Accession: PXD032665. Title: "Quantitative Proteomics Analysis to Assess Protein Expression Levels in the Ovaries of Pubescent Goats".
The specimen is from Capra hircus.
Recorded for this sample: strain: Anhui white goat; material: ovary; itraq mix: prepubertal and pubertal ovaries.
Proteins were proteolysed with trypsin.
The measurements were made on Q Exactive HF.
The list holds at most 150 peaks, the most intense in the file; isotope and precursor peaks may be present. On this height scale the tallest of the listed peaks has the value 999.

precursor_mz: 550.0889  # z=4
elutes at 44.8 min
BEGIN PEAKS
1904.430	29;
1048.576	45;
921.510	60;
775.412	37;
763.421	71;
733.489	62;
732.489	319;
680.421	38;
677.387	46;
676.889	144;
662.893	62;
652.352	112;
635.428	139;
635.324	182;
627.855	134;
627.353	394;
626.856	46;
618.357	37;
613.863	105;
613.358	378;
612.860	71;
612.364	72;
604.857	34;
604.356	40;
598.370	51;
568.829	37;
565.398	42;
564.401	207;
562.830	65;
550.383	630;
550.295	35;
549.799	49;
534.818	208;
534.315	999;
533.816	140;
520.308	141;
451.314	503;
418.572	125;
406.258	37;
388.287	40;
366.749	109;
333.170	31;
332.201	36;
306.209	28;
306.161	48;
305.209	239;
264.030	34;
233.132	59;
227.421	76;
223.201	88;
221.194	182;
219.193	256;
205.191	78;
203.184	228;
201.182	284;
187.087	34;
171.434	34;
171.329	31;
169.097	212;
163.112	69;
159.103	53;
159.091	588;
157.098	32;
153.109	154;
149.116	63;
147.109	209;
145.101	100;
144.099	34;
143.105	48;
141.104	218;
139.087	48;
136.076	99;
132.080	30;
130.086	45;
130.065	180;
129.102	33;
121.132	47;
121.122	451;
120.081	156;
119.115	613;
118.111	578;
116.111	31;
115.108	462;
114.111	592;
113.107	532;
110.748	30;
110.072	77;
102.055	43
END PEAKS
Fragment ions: 113.11 reporter | 114.11 reporter | 115.11 reporter | 116.11 reporter | 118.11 reporter | 119.12 reporter | 121.12 reporter | 159.09 immonium W | 169.10 internal-PA | 305.21 intact tag | 306.21 intact tag M+1 | 366.75 y4^2 | 406.26 b1 | 451.31 y1 | 520.31 b2 | 534.32 b4^2 | 534.82 b4^2 M+1 | 564.40 y2 | 618.36 b5-18^2 | 627.35 b5^2 | 627.86 b5^2 M+1 | 635.32 b3 | 635.43 y3 | 676.89 b6^2 | 677.39 b6^2 M+1 | 732.49 y4 | 733.49 y4 M+1
Best candidate: (+304.21)-TNDK(+304.21)WVIPALK(+304.21), almost certain, 99%
Chemical formula: C81[13C]21H169N24[15N]3O25
Theoretical neutral mass: 2196.3399 Da
Precursor error: -6.1 ppm
Intensity explained: 58%